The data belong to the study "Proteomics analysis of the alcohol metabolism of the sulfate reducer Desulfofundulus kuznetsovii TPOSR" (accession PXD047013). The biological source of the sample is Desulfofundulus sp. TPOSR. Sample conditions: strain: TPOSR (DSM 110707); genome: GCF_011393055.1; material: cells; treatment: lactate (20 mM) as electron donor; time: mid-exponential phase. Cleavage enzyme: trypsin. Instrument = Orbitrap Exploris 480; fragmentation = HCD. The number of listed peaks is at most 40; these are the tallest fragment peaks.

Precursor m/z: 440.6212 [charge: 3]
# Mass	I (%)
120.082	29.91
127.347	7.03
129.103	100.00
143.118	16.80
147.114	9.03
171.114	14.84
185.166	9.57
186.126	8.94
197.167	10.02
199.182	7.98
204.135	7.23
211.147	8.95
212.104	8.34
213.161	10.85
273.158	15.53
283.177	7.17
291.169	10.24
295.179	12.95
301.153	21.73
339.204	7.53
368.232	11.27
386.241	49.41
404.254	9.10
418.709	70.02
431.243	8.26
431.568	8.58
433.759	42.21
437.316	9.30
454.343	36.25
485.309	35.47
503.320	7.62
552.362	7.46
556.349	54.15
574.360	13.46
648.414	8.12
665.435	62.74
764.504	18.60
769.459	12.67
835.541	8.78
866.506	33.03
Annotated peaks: no assignments
Best hit: unassigned